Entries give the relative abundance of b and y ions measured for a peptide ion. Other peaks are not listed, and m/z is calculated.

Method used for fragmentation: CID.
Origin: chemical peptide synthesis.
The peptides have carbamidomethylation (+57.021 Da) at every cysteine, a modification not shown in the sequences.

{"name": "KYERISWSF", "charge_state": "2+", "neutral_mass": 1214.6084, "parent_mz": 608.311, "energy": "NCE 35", "mass_to_charge": [253.118, 292.166, 345.700, 389.216, 398.211, 421.208, 439.198, 482.256, 526.230, 544.264, 577.309, 639.314, 690.393, 777.425, 795.415, 924.457, 963.505, 1050.537, 1087.521], "abundance": [15, 5, 5, 2, 5, 10, 12, 34, 59, 24, 54, 10, 20, 12, 22, 46, 12, 5, 100], "ann": ["y2", "b2", "b5++", "b6++", "y6++", "b3", "y3", "b7++", "y4", "y8++", "b4", "y5", "b5", "b6", "y6", "y7", "b7", "b8", "y8"]}

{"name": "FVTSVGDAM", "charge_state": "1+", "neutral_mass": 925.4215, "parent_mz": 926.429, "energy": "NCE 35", "mass_to_charge": [348.192, 393.144, 435.224, 492.212, 534.292, 579.244, 591.314, 680.292, 706.341, 777.378], "abundance": [5, 2, 3, 20, 21, 28, 8, 40, 51, 100], "ann": ["b3", "y4", "b4", "y5", "b5", "y6", "b6", "y7", "b7", "b8"]}

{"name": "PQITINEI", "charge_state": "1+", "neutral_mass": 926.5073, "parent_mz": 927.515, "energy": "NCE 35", "mass_to_charge": [339.203, 375.187, 440.250, 488.271, 553.334, 589.319, 667.377, 702.403, 796.420, 830.462], "abundance": [43, 5, 30, 2, 52, 13, 40, 14, 100, 2], "ann": ["b3", "y3", "b4", "y4", "b5", "y5", "b6", "y6", "b7", "y7"]}

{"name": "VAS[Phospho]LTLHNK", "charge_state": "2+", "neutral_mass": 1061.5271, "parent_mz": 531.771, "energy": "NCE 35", "mass_to_charge": [171.113, 261.156, 338.111, 363.219, 398.215, 446.718, 511.299, 612.346, 665.327, 725.430, 802.386, 892.429, 916.429], "abundance": [3, 10, 8, 1, 100, 11, 8, 15, 2, 11, 4, 5, 1], "ann": ["b2", "y2", "b3", "y6++", "y3", "y7++", "y4", "y5", "b6", "y6", "b7", "y7", "b8"]}